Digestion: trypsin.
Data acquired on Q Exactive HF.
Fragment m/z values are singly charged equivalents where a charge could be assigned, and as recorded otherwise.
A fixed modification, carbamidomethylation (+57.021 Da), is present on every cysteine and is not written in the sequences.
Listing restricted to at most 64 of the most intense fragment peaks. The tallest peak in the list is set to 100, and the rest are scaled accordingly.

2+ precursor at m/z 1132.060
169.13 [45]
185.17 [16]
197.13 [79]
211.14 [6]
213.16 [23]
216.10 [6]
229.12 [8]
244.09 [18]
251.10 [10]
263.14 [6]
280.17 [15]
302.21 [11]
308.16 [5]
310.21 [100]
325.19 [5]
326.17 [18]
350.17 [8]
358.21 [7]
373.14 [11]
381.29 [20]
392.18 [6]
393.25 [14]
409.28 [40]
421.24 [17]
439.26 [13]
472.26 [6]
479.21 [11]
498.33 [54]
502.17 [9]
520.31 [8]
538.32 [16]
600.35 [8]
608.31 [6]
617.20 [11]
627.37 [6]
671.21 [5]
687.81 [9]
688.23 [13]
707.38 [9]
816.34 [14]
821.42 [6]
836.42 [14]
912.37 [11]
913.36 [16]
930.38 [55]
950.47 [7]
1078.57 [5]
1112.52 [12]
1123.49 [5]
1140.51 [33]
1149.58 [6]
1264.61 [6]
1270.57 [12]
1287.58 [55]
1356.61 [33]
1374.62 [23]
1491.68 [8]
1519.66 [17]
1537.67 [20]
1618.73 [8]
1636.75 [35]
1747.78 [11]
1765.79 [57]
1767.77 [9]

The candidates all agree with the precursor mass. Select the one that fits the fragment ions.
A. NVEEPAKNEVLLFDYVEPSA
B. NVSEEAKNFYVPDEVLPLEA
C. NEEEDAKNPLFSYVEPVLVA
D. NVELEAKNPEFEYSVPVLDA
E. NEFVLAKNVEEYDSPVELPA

Option C.

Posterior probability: 99%
Matched peaks: 310.21 internal-PVL, 197.13 internal-PV, 1765.79 b15, 930.38 b8, 1287.58 b11, 498.33 y5, 169.13 internal-PV-CO, 409.28 internal-PVLV, 1636.75 b14, 1140.51 b10, 1356.61 b12-H2O, 213.16 internal-VL, 1374.62 b12, 1537.67 b13, 326.17 internal-VEP, 244.09 b2, 1519.66 b13-H2O, 913.36 b8-NH3, 185.17 internal-VL-CO, 816.34 b7, 439.26 internal-EPVL, 1270.57 b11-NH3, 1112.52 a10, 617.20 b5, 373.14 b3, 912.37 b8-H2O, 479.21 internal-SYVE, 302.21 y3, 1747.78 b15-H2O, 251.10 internal-SY, 502.17 b4, 687.81 b12²⁺, 707.38 internal-PLFSYV, 350.17 internal-SYV, 1618.73 b14-H2O, 229.12 internal-VE, 358.21 internal-PLF, 211.14 internal-PL, 608.31 internal-PLFSY, 263.14 internal-YV, 627.37 y6, 472.26 internal-NPLF, 216.10 a2, 392.18 internal-YVE, 671.21 b6-NH3, 325.19 internal-NPL, 308.16 internal-VEP-H2O, 1123.49 b10-NH3